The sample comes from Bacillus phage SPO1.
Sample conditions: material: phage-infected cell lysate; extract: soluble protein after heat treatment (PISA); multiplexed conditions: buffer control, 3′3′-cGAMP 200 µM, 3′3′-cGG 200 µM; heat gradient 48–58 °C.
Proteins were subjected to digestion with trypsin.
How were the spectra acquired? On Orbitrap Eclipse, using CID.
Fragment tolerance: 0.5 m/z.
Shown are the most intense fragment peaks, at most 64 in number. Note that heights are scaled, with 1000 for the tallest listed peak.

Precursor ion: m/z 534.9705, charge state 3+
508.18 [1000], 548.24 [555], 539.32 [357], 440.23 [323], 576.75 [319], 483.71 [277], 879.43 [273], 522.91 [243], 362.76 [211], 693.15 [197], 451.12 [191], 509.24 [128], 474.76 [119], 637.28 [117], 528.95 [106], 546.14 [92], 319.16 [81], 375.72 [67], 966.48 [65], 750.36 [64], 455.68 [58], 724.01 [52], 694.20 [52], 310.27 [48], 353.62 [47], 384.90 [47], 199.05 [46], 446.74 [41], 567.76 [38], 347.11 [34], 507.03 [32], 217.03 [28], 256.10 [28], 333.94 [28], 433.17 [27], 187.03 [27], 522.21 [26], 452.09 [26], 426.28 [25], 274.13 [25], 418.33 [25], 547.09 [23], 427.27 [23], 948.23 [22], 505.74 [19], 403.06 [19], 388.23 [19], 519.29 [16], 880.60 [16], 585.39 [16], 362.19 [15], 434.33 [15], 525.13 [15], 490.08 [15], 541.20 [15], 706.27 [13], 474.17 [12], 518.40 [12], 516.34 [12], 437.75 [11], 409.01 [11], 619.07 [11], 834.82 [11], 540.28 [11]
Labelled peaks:
y1: 451.12
y2: 508.18
y3: 637.28
y3(2+): 319.16
y4(2+): 362.76
y6(2+): 455.68
b2: 546.14
b3: 693.15
b4: 750.36
b4(2+): 375.72
b5: 879.43
b5(2+): 440.23
b6: 966.48
b6(2+): 483.71
b7(2+): 548.24
b8(2+): 576.75
b6-18(2+): 474.76
b7-18(2+): 539.32
b8-18(2+): 567.76
y1+i: 452.09
y2+i: 509.24
b2+i: 547.09
b3+i: 694.20
b5+i: 880.60
Proposed peptides:
1) (+304.21)-QLFGESEGK(+304.21), probability 99%
PTMs: a TMTpro tag on the N-terminus and a TMTpro tag on K9
Molecular formula: C59[13C]14H117N13[15N]4O22
Theoretical neutral mass: 1601.8910 Da
Share of listed intensity explained: 79%
Bonds covered: 7 of 8
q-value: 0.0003
Order not shown by the fragments: Q1-L2